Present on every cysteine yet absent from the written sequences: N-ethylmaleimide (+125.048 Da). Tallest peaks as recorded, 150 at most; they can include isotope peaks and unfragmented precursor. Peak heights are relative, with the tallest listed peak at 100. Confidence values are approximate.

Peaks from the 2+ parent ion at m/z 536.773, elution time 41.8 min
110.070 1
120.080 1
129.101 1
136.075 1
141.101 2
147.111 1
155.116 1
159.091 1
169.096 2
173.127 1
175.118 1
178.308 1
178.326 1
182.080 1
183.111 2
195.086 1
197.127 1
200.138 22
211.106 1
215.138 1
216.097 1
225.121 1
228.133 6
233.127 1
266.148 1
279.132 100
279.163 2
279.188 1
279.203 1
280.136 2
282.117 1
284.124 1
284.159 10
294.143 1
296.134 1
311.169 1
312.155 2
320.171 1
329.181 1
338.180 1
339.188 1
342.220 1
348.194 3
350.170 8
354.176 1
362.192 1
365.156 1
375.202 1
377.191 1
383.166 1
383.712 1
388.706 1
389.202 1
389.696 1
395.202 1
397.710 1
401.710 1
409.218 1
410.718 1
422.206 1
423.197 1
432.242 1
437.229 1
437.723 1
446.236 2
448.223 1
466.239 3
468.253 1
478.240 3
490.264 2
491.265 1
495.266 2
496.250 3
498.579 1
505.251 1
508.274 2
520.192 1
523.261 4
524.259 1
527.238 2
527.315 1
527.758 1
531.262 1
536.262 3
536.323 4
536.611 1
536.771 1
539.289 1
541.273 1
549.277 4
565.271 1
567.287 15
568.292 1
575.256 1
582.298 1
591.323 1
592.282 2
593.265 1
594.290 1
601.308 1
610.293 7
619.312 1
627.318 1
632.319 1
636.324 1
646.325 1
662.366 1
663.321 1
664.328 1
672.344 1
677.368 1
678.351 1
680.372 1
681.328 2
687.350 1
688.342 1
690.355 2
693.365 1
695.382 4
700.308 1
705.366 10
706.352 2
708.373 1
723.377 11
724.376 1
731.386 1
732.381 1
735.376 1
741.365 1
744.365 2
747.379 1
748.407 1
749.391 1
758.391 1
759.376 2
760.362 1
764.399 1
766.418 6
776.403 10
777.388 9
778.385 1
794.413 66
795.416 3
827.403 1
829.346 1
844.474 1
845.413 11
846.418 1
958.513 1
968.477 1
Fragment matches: 110.070 immonium H, 136.075 immonium Y, 141.101 internal-AP-28, 169.096 internal-AP, 182.080 y1, 195.086 internal-GH, 197.127 internal-LT-18, 200.138 a2, 211.106 b2-17, 215.138 internal-LT, 228.133 b2, 279.132 y2, 282.117 internal-GHS, 296.134 internal-TGH, 311.169 b3-18, 312.155 b3-17, 320.171 internal-HSI-18, 329.181 b3, 338.180 internal-HSI, 350.170 y3, 362.192 b7^2, 383.166 internal-TGHS, 388.706 b8-18^2, 395.202 internal-GHSI, 397.710 b8^2, 409.218 internal-LTGH, 437.229 b9-18^2, 437.723 b9-17^2, 446.236 b9^2, 495.266 a5, 505.251 b5-18, 523.261 b5, 524.259 b5 M+1, 536.771 prec^2, 582.298 a6, 592.282 b6-18, 593.265 b6-17, 610.293 b6, 687.350 y6, 695.382 a7, 705.366 b7-18, 706.352 b7-17, 723.377 b7, 724.376 b7 M+1, 744.365 y7, 766.418 a8, 776.403 b8-18, 777.388 b8-17, 778.385 b8-17 M+1, 794.413 b8, 795.416 b8 M+1, 827.403 y8-18, 845.413 y8, 846.418 y8 M+1
Possible peptides:
  NLTGHSIAPY, confident
PTMs: none | Share of listed intensity explained: 74% | Cleavages seen: 8 of 9 | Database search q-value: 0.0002 | Order not fixed by the main ion series: N1-L2

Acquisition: Species listed for the study: Yarrowia lipolytica and Rhodotorula toruloides. The sample: strain: IFO0880; material: cells; method: label-free data-dependent acquisition, Orbitrap Fusion Lumos. Proteins were subjected to digestion with trypsin. How were the ions fragmented? By HCD.